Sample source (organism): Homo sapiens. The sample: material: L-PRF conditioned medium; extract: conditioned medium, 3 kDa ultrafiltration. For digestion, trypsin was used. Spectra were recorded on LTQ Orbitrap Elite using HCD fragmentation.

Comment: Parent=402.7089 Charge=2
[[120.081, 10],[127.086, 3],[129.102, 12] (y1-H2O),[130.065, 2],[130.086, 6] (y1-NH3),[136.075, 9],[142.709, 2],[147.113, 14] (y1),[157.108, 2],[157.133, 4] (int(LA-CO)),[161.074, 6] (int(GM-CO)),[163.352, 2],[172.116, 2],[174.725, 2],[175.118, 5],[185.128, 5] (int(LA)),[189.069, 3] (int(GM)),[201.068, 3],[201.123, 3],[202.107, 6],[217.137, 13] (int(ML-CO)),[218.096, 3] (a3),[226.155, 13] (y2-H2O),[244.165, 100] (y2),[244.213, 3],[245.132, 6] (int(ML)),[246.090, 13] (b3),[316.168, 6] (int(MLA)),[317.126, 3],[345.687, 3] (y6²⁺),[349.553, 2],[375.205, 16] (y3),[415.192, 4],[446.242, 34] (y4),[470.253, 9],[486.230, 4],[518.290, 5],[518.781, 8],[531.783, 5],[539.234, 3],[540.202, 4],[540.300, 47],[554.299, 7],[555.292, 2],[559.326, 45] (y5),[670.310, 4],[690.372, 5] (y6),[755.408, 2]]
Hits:
* GGMLAMPK | high
PTMs: none
Calculated mass: 803.4034 Da
Precursor mass error: -0.1 ppm
Explained intensity: 65%
From protein: Collectin-10 (COLEC10, Q9Y6Z7)
Protein positions: 180-187
Protein's organism: Homo sapiens
Precursor neutral mass: 803.403 Da